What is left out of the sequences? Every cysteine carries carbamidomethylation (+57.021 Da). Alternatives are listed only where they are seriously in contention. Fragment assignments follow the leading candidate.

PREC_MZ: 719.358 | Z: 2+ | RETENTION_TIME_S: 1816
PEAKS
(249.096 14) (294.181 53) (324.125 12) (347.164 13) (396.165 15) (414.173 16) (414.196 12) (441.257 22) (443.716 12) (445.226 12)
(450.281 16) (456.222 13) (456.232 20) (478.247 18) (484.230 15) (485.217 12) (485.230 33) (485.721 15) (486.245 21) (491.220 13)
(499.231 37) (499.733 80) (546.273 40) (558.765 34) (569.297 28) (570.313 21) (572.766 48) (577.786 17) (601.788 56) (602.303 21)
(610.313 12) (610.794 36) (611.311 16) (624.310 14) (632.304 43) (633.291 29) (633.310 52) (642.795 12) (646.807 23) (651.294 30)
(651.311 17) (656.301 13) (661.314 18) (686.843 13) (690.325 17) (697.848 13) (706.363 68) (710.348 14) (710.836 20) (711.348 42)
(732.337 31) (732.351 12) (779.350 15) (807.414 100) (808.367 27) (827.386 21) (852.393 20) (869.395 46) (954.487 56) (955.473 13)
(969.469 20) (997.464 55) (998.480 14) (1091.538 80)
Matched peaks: 294.181 -> y2 +FK, 441.257 -> y3 +F, 569.297 -> y4 +Q, 706.363 -> y5 +H, 807.414 -> y6 +T, 954.487 -> y7 +F, 1091.538 -> y8 +H, 546.273 -> y8 2+, 610.313 -> y9 2+ +Q, 484.230 -> b4, 732.351 -> b6 +FT, 869.395 -> b7 +H, 997.464 -> b8 +Q, 499.231 -> b8 2+, 572.766 -> b9 2+ +F, 601.788 -> y9-NH3 2+, 852.393 -> b7-NH3, 456.232 -> a4, 969.469 -> a8, 710.348 -> precursor-H2O 2+, 710.836 -> precursor-NH3 2+
ID: FAQHFTHQFFK (0.99)
Formula: C71H92N18O15 | Explained intensity: 47% | Bond coverage: 8 of 10 | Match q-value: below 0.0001 | Peptide ends: one end was not made by the enzyme

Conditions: The sample derives from Homo sapiens. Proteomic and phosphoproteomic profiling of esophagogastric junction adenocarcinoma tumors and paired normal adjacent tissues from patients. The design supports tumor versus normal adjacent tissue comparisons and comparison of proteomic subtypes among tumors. Sample details: material: esophagogastric junction tissue. Digestion was done with trypsin. The data come from autoflex.